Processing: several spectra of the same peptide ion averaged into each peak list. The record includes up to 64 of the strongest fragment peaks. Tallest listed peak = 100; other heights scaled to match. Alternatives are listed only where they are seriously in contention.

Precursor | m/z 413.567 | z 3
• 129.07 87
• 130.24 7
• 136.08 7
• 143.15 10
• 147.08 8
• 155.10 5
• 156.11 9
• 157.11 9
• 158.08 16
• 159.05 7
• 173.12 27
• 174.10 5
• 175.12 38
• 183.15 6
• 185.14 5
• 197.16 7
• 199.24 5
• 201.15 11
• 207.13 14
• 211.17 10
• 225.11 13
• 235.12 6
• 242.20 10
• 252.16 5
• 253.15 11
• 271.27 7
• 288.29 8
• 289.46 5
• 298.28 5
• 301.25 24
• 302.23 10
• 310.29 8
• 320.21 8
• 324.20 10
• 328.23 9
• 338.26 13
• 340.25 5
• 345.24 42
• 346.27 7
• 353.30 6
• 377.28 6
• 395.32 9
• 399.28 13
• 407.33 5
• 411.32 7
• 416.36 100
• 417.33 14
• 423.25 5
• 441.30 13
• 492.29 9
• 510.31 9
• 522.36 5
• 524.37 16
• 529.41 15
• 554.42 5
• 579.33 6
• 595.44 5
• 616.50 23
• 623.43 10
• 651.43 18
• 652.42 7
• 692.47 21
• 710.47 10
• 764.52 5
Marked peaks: 416.36 (y4+), 345.24 (y3+), 175.12 (y1+), 173.12 (a2+ or y3++), 616.50 (y6+), 529.41 (y5+), 417.33 (y4+ iso1), 338.26 (b3+), 399.28 (y4-NH3+), 201.15 (b2+), 710.47 (b7+), 623.43 (b6+), 328.23 (y3-NH3+), 288.29 (y2+), 320.21 (b3-H2O+), 310.29 (a3+), 271.27 (y2-NH3+), 183.15 (b2-H2O+)
Plausible peptides:
1. LSHN(+0.98)AVSIAGLR [confident, 99%]
Elemental formula: C53H91N17O17 | Bonds covered: 8 of 11 | Order taken from the database: L1-S2, N4-V6

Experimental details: Material from Zea mays was analysed. Fragmentation by HCD. Expect fragment mass errors of up to 0.5 m/z.